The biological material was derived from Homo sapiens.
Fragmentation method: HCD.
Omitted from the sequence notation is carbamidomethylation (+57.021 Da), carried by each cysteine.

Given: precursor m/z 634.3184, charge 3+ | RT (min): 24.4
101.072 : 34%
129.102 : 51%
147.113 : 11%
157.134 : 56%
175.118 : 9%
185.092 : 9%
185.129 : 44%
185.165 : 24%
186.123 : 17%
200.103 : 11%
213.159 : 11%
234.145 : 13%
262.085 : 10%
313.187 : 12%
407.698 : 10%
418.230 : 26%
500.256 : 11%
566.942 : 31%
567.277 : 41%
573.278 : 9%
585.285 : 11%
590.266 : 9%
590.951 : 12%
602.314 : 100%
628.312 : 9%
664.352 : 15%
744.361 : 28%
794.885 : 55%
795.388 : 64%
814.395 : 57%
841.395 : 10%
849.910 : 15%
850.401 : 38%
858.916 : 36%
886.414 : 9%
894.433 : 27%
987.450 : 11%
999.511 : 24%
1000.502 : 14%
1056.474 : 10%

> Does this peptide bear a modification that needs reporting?
The answer is no.

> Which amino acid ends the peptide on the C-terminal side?
Lysine (K).

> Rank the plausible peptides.
LAQTCSQIGKPDPSPSSK
Certainty: confident, 99%

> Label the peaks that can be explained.
147.113: y1 +K
234.145: y2 +S
418.230: y4 +PS
602.314: y6 +PS
814.395: y8 +PD
407.698: y8++
999.511: y10 +GK
500.256: y10++
664.352: y13++ +SQI
744.361: y14++ +C
794.885: y15++ +T
858.916: y16++ +Q
894.433: y17++ +A
185.129: b2 +LA
313.187: b3 +Q
129.102: y1-H2O
585.285: y6-NH3
849.910: y16-H2O++
850.401: y16-NH3++
157.134: a2
628.312: precursor-H2O+++
185.092: internal PS
186.123: internal GK
200.103: internal AQ
262.085: internal TC
101.072: Imm-Q
795.388: y15++ M+1

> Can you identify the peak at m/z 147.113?
The peak at m/z 147.113 belongs to y1, i.e. the last residue (K), charge 1+.